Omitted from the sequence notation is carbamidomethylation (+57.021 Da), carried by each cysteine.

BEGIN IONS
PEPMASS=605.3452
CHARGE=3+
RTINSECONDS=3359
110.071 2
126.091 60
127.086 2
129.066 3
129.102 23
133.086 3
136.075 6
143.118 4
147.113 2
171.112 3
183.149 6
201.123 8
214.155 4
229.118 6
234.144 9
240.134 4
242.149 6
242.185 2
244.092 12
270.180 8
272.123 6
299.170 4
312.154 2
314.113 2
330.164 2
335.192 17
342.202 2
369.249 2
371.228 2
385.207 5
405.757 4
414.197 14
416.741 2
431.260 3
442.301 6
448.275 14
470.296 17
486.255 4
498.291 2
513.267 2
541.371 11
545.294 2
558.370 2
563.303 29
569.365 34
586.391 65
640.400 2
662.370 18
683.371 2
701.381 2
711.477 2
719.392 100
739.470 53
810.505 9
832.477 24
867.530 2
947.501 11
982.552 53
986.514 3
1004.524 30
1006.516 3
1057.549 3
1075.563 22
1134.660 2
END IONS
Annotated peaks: immonium K(ac)-NH3 = 126.091, int AG = 129.066, y1-H2O = 129.102, immonium K(ac) = 143.118, y1 = 147.113, int LG = 171.112, int EV-CO = 201.123, int K[Acetyl]A-CO = 214.155, int EV = 229.118, y2 = 234.144, int K[Acetyl]A = 242.149, b2 = 242.185, int AGD = 244.092, int VK[Acetyl] = 270.180, int GVD = 272.123, int K[Acetyl]AG = 299.170, int DLT-H2O = 312.154, int DLT = 330.164, y3 = 335.192, int IEV = 342.202, int VVK[Acetyl] = 369.249, b3 = 371.228, int DLGV = 385.207, b7++ = 405.757, int K[Acetyl]AGD = 414.197, y8++ = 416.741, a4 = 442.301, y4 = 448.275, b4 = 470.296, int EVVK[Acetyl] = 498.291, a5 = 541.371, y5-H2O = 545.294, y5 = 563.303, b5 = 569.365, y6 = 662.370, y7-H2O = 701.381, a6 = 711.477, y7 = 719.392, b6 = 739.470, b7 = 810.505, y8 = 832.477, b8 = 867.530, y9 = 947.501, b9 = 982.552, y10-H2O = 986.514, y10 = 1004.524, y11-H2O = 1057.549, y11 = 1075.563
Assignment: KIEVVK[Acetyl]AGDLGVDLTSK
Est. probability: 0.99
Modifications: acetylation on K6; Monoisotopic mass: 1813.0197 Da; Precursor error: -3.3 ppm; Matched intensity: 86%; Bonds covered: 15 of 16; Protein: Electron transfer flavoprotein subunit beta (Etfb, Q9DCW4); Position in protein: 205-221; Order not fixed by the main ion series: K1-I2

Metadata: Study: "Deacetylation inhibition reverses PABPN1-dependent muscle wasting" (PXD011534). The sample was sourced from Mus musculus. The sample: genotype: PABPN1 knockdown (shRNA); extract: acetyl-lysine peptide enrichment. The sample was digested using trypsin. Instrument: Q Exactive.